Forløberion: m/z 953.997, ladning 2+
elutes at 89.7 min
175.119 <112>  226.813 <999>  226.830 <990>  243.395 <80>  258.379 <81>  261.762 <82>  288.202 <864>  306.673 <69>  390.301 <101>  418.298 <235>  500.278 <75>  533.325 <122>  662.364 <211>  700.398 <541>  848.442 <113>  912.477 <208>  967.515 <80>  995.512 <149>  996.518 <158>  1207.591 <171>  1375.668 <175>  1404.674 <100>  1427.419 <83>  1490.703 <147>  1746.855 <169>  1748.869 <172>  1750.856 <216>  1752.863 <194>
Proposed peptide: (tmtpro)-IDEWFPDLSPDLR
Chance of being right: 99%
Molecular formula: C82[13C]7H132N18[15N]2O26; Theoretical neutral mass: 1905.9797 Da; Matched intensity: 47%; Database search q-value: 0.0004; Protein: Ribosomal RNA small subunit methyltransferase G 3 (rsmG3, Q6MGL7); Location: 16-28; Organism: Bdellovibrio bacteriovorus; Precursor neutral mass: 1905.979 Da; Stretches of unproven order: P6-D7, L8-S9, P10-D11
Labelled peaks: y1 = 175.119, y2 = 288.202, y4 = 500.278, y6 = 700.398, y8 = 912.477, b1 = 418.298, b2 = 533.325, b3 = 662.364, b4 = 848.442, b5 = 995.512, b7 = 1207.591, a1 = 390.301, a5 = 967.515, b5 isotope = 996.518

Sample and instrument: Sample organism: Bdellovibrio bacteriovorus HD100. Sample conditions: strain: HD100 and K-12 MG1655; material: cell pellet; genotype: wild type; medium: Ca/HEPES buffer. Protease: trypsin. Spectra were acquired on Orbitrap Fusion Lumos.